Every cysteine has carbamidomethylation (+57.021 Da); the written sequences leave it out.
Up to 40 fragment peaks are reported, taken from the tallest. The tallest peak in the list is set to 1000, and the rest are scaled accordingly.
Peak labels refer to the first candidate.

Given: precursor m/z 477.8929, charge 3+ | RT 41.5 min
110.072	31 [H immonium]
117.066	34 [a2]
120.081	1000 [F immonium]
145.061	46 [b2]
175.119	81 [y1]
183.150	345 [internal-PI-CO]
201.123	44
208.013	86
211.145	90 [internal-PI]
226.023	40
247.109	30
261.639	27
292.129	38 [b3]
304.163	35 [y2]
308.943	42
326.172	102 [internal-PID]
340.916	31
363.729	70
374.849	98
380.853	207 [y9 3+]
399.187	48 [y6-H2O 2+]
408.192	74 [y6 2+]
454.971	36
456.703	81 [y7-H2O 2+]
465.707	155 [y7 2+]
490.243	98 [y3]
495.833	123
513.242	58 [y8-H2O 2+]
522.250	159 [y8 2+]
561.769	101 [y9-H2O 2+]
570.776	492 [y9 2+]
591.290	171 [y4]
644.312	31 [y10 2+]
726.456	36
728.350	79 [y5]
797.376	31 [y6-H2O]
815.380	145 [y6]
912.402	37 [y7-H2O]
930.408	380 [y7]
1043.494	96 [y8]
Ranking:
- SGFPIDSHTWER, very strong, 99%
Elemental formula: C64H90N18O20 | Share of listed intensity explained: 86% | Cleavages seen: 10 of 11 | Source protein: Tubulinyl-Tyr carboxypeptidase 2 (VASH2, Q86V25) | Observed mass: 1430.657 Da | Order taken from the database: S1-G2

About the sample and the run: The sample is from Homo sapiens. Protease used: trypsin. Fragmented by HCD.